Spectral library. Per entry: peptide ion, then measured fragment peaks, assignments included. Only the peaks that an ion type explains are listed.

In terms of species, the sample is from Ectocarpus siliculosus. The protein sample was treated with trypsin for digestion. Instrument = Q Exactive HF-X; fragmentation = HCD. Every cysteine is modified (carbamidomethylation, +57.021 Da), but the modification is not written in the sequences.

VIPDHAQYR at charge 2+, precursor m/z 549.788
84.04 93 imm(Q-NH3)
86.10 611 imm(L/I)
88.04 96 imm(D)
101.07 87 imm(Q)
110.07 720 imm(H)
112.09 96 imm(R-NH3)
136.08 202 imm(Y)
175.12 477 y1
185.17 601 a2
213.16 134 b2
337.67 354 y5^2
395.18 81 y6^2
434.71 204 y7-H2O^2
443.71 999 y7^2
537.28 148 y4
674.34 229 y5
886.41 535 y7
Reliability: 0.99